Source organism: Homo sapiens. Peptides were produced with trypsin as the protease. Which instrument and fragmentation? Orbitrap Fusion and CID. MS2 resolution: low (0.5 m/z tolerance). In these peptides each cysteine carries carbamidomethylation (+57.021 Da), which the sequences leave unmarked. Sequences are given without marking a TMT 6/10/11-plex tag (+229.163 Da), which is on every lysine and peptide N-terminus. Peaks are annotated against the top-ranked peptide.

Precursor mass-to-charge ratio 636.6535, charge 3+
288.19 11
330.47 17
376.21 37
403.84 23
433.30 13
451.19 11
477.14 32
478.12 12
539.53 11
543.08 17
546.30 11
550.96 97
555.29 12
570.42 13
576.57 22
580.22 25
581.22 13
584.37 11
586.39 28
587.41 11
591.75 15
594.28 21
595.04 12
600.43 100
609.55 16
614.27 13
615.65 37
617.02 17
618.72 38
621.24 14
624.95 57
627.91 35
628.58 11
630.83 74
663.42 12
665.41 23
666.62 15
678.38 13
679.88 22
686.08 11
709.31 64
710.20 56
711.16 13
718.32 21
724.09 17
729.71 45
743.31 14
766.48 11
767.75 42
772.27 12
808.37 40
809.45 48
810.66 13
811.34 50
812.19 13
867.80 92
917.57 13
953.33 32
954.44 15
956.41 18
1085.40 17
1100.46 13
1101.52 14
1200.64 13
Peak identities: {"y2": 288.19, "y3": 451.19, "y4": 580.22, "y5": 709.31, "y6": 808.37, "y8^2": 543.08, "y12^2": 766.48, "b6": 953.33, "b6^2": 477.14, "b7": 1100.46, "b7^2": 550.96, "b8^2": 600.43, "b10^2": 729.71, "b11^2": 811.34, "b12^2": 867.80, "precursor-18^3": 630.83, "b6 M+1": 954.44}
Leading candidate: FAQTM[+15.9949]EFVEEYLR
How sure: 0.99
Modified residues: oxidation on M5 | Formula: C84[13C]4H131N18[15N]O26S | Calculated monoisotopic mass: 1906.9338 Da | Precursor mass error: +2.6 ppm | Matched intensity: 44% | From protein: Inositol 1,4,5-trisphosphate-gated calcium channel ITPR1 (ITPR1, Q14643) | Protein positions: 834-846 | Protein's organism: Homo sapiens | Neutral mass: 1906.939 Da | Order not fixed by the main ion series: A2-M5